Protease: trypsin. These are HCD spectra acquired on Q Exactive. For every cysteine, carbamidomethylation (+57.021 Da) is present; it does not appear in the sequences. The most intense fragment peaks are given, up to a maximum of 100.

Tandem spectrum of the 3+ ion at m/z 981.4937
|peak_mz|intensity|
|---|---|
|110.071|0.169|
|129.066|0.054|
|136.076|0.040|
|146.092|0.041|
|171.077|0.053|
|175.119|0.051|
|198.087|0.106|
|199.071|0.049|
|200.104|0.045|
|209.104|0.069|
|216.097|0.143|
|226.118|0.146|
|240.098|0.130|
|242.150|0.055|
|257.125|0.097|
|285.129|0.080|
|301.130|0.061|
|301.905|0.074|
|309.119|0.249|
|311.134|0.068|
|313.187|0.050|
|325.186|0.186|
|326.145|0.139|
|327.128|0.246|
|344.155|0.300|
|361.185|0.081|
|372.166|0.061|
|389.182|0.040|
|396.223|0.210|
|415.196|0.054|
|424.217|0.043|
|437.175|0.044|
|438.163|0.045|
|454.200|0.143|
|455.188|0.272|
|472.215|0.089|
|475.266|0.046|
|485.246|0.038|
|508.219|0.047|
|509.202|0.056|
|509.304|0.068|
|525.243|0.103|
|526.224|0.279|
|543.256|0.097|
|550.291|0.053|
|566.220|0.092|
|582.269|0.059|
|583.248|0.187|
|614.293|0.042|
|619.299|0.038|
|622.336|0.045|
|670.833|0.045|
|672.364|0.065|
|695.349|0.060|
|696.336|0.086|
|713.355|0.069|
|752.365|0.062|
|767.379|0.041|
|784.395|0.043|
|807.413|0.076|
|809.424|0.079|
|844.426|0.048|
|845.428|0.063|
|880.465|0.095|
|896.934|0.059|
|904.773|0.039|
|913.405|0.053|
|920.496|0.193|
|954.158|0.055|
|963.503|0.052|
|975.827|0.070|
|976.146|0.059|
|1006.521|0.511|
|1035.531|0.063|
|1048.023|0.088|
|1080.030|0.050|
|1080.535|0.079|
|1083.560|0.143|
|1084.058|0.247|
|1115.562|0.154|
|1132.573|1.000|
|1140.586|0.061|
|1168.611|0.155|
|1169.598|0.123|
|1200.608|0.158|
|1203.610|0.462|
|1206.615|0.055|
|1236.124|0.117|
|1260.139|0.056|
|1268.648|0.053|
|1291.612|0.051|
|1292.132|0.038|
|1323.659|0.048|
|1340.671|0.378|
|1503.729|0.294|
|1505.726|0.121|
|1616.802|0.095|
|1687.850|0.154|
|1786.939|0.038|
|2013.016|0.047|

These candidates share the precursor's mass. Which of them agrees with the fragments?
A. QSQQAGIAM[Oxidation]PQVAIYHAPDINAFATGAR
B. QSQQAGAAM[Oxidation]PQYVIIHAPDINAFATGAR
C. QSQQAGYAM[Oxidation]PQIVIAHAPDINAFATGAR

A: QSQQAGIAM[Oxidation]PQVAIYHAPDINAFATGAR. b and y ion matches: 27 for A, 16 for B and 16 for C.

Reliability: 99%
Peak annotations:
* 110.071 = imm H
* 129.066 = int. AG
* 136.076 = imm Y
* 175.119 = y1
* 198.087 = b2-H2O
* 199.071 = b2-NH3
* 200.104 = int. QA
* 209.104 = int. HA
* 216.097 = b2
* 226.118 = int. PQ
* 242.150 = int. AGI
* 257.125 = int. QQ
* 301.130 = int. YH
* 313.187 = int. AGIA
* 325.186 = int. PQV
* 326.145 = b3-H2O
* 327.128 = b3-NH3
* 344.155 = b3
* 372.166 = int. YHA
* 389.182 = int. GIAM[Oxidation]
* 396.223 = int. PQVA
* 415.196 = int. SQQA
* 454.200 = b4-H2O
* 455.188 = b4-NH3
* 472.215 = b4
* 475.266 = y5
* 509.304 = int. PQVAI
* 525.243 = b5-H2O
* 526.224 = b5-NH3
* 543.256 = b5
* 582.269 = b6-H2O
* 583.248 = b6-NH3
* 622.336 = y6
* 670.833 = y13++
* 695.349 = b7-H2O
* 696.336 = b7-NH3
* 713.355 = b7
* 752.365 = y14++
* 767.379 = b8-NH3
* 784.395 = b8
* 807.413 = y8
* 844.426 = y16++
* 896.934 = b17-H2O++
* 913.405 = b9-H2O
* 920.496 = y9
* 975.827 = prec-NH3+++
* 1006.521 = y19++
* 1035.531 = y10
* 1080.030 = y20++
* 1080.535 = y20++ isotope
* 1083.560 = y21-CH4SO++
* 1084.058 = y21-CH4SO++ isotope
* 1115.562 = y21++
* 1132.573 = y11
* 1168.611 = y23-CH4SO++
* 1200.608 = y23++
* 1203.610 = y12
* 1236.124 = y24++
* 1323.659 = y13-NH3
* 1340.671 = y13
* 1503.729 = y14
* 1616.802 = y15
* 1687.850 = y16
* 1786.939 = y17